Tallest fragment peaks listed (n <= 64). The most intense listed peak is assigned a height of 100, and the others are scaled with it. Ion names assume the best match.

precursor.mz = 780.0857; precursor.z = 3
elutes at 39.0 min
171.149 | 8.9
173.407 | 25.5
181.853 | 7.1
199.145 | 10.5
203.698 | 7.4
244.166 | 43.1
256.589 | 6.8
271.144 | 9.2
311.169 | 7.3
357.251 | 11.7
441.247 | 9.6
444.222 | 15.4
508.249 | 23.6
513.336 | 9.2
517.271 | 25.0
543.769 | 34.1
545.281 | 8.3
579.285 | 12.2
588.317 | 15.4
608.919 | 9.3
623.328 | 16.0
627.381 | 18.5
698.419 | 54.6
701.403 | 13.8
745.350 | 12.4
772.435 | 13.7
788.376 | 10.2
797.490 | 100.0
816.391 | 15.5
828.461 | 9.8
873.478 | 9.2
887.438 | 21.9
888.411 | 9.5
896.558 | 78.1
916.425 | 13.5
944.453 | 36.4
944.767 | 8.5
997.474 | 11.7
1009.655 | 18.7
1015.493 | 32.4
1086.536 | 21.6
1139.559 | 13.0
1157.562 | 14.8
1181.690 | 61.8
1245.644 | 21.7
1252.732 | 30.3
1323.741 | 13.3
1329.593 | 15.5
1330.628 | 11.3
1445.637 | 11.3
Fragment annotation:
y2: 244.17
y3: 357.25
y5: 513.34
y6: 627.38
y7: 698.42
y8: 797.49
y9: 896.56
y10: 1009.66
y12: 1181.69
y13: 1252.73
y14: 1323.74
b2: 199.15
b6: 545.28
b8: 745.35
b9: 816.39
b10: 887.44
b11: 944.45
b12: 1015.49
b13: 1086.54
b14: 1157.56
b16: 1329.59
b12-H2O: 997.47
b14-H2O: 1139.56
a2: 171.15
Ranking:
- VVGSMAAEAAGAAAN[+0.9840]GLVVANGVIPK | 95%
Modifications: deamidation on N15; Error: -0.4 ppm; Matched intensity: 65%; Protein: NMT1/THI5 like protein (FEAC_16880, A0A0D8FTJ8); Position in protein: 115-140; Species: Ferrimicrobium acidiphilum

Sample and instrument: The analysed material came from Ferrimicrobium acidiphilum DSM 19497. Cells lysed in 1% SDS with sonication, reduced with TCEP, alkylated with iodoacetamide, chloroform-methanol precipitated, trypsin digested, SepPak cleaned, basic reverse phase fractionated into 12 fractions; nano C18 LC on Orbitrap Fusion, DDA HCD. Recorded for this sample: strain: DSM 19497; material: cells. Digestion: trypsin. Precursors were fragmented using HCD; instrument: Orbitrap Fusion.